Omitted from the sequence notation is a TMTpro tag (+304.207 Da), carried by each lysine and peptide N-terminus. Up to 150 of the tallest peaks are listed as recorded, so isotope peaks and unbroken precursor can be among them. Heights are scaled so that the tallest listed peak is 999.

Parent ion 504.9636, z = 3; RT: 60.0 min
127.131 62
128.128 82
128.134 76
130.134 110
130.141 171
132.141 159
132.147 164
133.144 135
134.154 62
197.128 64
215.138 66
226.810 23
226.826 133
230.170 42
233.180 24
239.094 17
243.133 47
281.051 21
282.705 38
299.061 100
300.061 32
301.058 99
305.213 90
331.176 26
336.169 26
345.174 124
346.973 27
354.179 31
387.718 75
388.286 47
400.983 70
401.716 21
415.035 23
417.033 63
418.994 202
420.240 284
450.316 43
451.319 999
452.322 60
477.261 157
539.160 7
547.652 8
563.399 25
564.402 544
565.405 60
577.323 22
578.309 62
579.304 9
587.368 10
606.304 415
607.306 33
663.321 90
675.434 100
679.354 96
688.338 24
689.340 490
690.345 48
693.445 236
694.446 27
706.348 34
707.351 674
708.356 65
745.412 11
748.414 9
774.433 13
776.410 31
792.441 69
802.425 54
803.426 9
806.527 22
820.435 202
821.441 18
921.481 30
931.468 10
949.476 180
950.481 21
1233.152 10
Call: N(+0.98)GETLELK, probability 0.99
Modifications: deamidation on N1 | Chemical formula: C54[13C]14H115N11[15N]4O22 | Precursor mass error: -0.2 ppm | Share of listed intensity explained: 80% | Bonds covered: 7 of 7 | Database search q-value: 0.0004 | Protein match: DUF2796 domain-containing protein (Bd1110, Q6MNX0) | Location: 158-165 | Organism: Bdellovibrio bacteriovorus | Precursor neutral mass: 1511.869 Da
Assignments:
* 127.13 = reporter ion
* 128.13 = reporter ion
* 128.13 = reporter ion
* 130.13 = reporter ion
* 130.14 = reporter ion
* 132.14 = reporter ion
* 132.15 = reporter ion
* 133.14 = reporter ion
* 134.15 = reporter ion
* 197.13 = int(TL-H2O)
* 215.14 = int(TL)
* 243.13 = int(LE)
* 282.71 = y2++
* 305.21 = intact tag
* 420.24 = b1
* 451.32 = y1
* 452.32 = y1 M+1
* 477.26 = b2
* 564.40 = y2
* 565.41 = y2 M+1
* 578.31 = a3
* 606.30 = b3
* 607.31 = b3 M+1
* 675.43 = y3-H2O
* 679.35 = a4
* 689.34 = b4-H2O
* 690.35 = b4-H2O M+1
* 693.45 = y3
* 694.45 = y3 M+1
* 707.35 = b4
* 708.36 = b4 M+1
* 792.44 = a5
* 802.43 = b5-H2O
* 803.43 = b5-H2O M+1
* 806.53 = y4
* 820.44 = b5
* 821.44 = b5 M+1
* 921.48 = a6
* 931.47 = b6-H2O
* 949.48 = b6
* 950.48 = b6 M+1

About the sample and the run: Proteins were cut into peptides with trypsin. Instrument for these spectra: Orbitrap Fusion Lumos.